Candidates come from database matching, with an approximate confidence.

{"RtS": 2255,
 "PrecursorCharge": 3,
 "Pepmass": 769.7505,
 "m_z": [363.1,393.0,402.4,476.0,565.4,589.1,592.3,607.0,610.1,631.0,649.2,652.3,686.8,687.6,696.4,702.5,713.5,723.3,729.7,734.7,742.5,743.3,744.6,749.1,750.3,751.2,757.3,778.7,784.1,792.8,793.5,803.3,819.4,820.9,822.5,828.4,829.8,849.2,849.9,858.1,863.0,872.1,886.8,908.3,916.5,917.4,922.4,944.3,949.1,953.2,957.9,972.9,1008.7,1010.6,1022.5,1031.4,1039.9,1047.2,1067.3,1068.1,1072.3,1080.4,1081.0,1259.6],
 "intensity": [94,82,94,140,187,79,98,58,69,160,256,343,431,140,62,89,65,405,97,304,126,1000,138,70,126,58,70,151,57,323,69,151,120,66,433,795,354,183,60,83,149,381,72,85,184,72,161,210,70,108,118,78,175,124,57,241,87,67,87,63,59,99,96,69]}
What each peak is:
363.1	b(3)
402.4	y(3)
565.4	y(4)
589.1	b(5)
631.0	y(11)(2+)
649.2	y(17)(3+)
652.3	y(5)
686.8	b(12)(2+)
723.3	y(6)
734.7	b(13)-18(2+)
743.3	b(13)(2+)
784.1	b(14)-18(2+)
792.8	b(14)(2+)
803.3	y(14)(2+)
819.4	b(15)-18(2+)
822.5	y(7)
828.4	b(15)(2+)
863.0	b(16)-18(2+)
872.1	b(16)(2+)
916.5	y(16)(2+)
972.9	y(17)(2+)
1008.7	y(18)(2+)
1010.6	b(18)(2+)
1067.3	b(19)(2+)
1259.6	b(11)
What it could be:
- YQAIINKESPDLIVASYNLR	99%
Modified residues: none | Molecular formula: C104H167N27O32 | Matched intensity: 61% | Cleavages seen: 15 of 19 | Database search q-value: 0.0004 | From protein: Glycosyltransferase involved in cell wall biosynthesis (C8U37_102145, A0A2T5IQE4) | Residues: 105-124 | Organism: Trichococcus patagoniensis | Neutral mass: 2306.230 Da

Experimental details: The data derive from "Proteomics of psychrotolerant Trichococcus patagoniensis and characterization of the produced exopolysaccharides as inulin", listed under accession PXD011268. Sample organism: Trichococcus patagoniensis. Recorded for this sample: strain: DSM 18806T; material: cells; treatment: growth at 30 °C; extract: French press lysate, in-gel tryptic digest; fraction: gel slice c. Protease for the digest: trypsin. For these measurements the instrument was LTQ Orbitrap and fragmentation was done by CID. Fragments were measured at unit resolution, so match them within 0.5 m/z.